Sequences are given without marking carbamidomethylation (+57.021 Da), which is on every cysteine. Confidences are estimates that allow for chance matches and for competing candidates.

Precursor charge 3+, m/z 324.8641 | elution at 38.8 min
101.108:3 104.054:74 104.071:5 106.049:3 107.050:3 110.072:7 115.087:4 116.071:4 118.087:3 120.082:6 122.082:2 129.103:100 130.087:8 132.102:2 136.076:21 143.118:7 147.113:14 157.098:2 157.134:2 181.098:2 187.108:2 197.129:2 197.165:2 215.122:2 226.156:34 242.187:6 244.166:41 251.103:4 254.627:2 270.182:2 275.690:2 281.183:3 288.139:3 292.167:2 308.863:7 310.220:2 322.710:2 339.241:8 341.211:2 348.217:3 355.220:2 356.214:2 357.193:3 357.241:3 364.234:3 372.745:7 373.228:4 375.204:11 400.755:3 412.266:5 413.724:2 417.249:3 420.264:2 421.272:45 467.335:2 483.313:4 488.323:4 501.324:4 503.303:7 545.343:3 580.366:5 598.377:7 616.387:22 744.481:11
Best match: MPKIKMPK
Probability: 99%
Formula: C44H81N11O9S2 | Share of listed intensity explained: 75% | Bond coverage: 7 of 7 | Source protein: Neuroblast differentiation-associated protein AHNAK (AHNAK, Q09666) | Precursor neutral mass: 971.570 Da | Residues the ladder does not order: none
Peak annotations:
101.108 3 immonium K
104.054 74 immonium M
104.071 5 ?
106.049 3 ?
107.050 3 ?
110.072 7 ?
115.087 4 ?
116.071 4 ?
118.087 3 ?
120.082 6 ?
122.082 2 ?
129.103 100 y_1-H2O
130.087 8 y_1-NH3
132.102 2 ?
136.076 21 ?
143.118 7 ?
147.113 14 y_1
157.098 2 ?
157.134 2 ?
181.098 2 ?
187.108 2 ?
197.129 2 ?
197.165 2 ?
215.122 2 ?
226.156 34 y_2-H2O
242.187 6 internal KI
244.166 41 y_2
251.103 4 ?
254.627 2 ?
270.182 2 ?
275.690 2 ?
281.183 3 y_7 3+
288.139 3 ?
292.167 2 ?
308.863 7 ?
310.220 2 ?
322.710 2 ?
339.241 8 internal PKI
341.211 2 ?
348.217 3 ?
355.220 2 ?
356.214 2 ?
357.193 3 b_3
357.241 3 ?
364.234 3 y_6-NH3 2+
372.745 7 y_6 2+
373.228 4 internal IKM
375.204 11 y_3
400.755 3 ?
412.266 5 ?
413.724 2 ?
417.249 3 ?
420.264 2 ?
421.272 45 y_7 2+
467.335 2 internal PKIK
483.313 4 ?
488.323 4 ?
501.324 4 internal KIKM
503.303 7 y_4
545.343 3 ?
580.366 5 b_5-H2O
598.377 7 b_5
616.387 22 y_5
744.481 11 y_6

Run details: The sample under study is from Homo sapiens. Acquired with HCD fragmentation.